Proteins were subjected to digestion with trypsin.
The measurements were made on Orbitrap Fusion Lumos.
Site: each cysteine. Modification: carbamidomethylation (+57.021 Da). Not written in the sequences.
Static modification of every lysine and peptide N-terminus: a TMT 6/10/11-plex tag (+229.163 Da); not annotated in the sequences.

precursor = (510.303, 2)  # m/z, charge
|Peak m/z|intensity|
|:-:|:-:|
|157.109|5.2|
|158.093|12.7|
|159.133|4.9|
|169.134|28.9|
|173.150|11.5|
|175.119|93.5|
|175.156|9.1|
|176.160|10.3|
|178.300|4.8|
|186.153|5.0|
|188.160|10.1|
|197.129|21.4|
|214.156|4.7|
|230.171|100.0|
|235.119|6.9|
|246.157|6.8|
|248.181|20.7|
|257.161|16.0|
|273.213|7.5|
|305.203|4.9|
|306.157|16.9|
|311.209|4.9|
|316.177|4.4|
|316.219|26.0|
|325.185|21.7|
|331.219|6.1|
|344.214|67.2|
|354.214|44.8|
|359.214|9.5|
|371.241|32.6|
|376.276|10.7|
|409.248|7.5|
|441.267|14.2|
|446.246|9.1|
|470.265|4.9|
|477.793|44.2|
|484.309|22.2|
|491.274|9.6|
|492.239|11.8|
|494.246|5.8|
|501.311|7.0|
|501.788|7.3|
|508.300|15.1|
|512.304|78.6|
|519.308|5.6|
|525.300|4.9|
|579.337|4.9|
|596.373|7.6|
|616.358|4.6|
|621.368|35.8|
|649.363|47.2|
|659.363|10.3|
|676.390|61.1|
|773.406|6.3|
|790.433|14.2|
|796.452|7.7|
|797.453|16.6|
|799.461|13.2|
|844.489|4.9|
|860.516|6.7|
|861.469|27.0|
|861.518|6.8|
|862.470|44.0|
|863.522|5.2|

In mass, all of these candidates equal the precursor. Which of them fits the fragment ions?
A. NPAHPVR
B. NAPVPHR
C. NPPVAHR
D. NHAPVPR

Answer: A
Totals of matched b and y ions: 10 for A, 5 for B, 5 for C and 6 for D.

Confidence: secure, 99%
Marked peaks: y1+ 175.119; y3+ 371.241; y4+ 508.300; y5+ 579.337; y6+ 676.390; b1+ 344.214; b2+ 441.267; b3+ 512.304; b4+ 649.363; b4++ 325.185; y1-H2O+ 157.109; y1-NH3+ 158.093; y2-NH3+ 257.161; y3-NH3+ 354.214; y4-NH3+ 491.274; y6-NH3+ 659.363; b4-H2O++ 316.177; a1+ 316.219; a3+ 484.309; a4+ 621.368; precursor-NH3++ 501.788; int PV-CO 169.134; int PV 197.129; int HP 235.119; int PAH 306.157; tag ion 230.171